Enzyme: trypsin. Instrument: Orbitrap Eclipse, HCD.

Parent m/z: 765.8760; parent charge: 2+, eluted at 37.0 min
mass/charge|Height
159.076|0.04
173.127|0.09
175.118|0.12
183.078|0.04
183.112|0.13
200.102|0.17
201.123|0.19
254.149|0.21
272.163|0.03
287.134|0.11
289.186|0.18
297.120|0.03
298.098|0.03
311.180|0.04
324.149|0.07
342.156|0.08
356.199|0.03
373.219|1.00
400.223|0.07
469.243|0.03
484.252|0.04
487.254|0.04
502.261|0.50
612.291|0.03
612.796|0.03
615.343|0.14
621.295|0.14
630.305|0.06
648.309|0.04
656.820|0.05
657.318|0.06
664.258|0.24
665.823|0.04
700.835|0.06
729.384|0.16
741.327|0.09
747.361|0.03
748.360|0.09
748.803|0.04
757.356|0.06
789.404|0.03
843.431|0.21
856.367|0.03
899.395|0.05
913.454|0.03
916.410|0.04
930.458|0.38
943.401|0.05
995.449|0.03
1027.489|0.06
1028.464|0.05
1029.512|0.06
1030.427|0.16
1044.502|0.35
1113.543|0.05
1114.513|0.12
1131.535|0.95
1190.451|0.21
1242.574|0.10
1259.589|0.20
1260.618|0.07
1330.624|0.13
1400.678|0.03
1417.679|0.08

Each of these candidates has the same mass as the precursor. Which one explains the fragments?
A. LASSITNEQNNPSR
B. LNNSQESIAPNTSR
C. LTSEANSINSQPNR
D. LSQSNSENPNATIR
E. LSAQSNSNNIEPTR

Candidate E, LSAQSNSNNIEPTR. b and y ions matched: 5 for A, 2 for B, 6 for C, 5 for D and 20 for E.

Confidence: 99%
Annotated peaks: 159.076 (internal SA), 173.127 (a2), 175.118 (y1), 183.112 (b2-H2O), 200.102 (internal AQ), 201.123 (b2), 254.149 (b3-H2O), 272.163 (b3), 287.134 (internal SAQ), 356.199 (y3-NH3), 373.219 (y3), 400.223 (b4), 469.243 (b5-H2O), 484.252 (y4-H2O), 487.254 (b5), 502.261 (y4), 615.343 (y5), 621.295 (y11-H2O++), 630.305 (y11++), 656.820 (y12-H2O++), 657.318 (y12-NH3++), 665.823 (y12++), 700.835 (y13-NH3++), 729.384 (y6), 757.356 (p-NH3++), 843.431 (y7), 899.395 (b9-NH3), 913.454 (y8-NH3), 916.410 (b9), 930.458 (y8), 1027.489 (y9-NH3), 1029.512 (b10), 1044.502 (y9), 1113.543 (y10-H2O), 1114.513 (y10-NH3), 1131.535 (y10), 1242.574 (y11-NH3), 1259.589 (y11), 1330.624 (y12), 1417.679 (y13)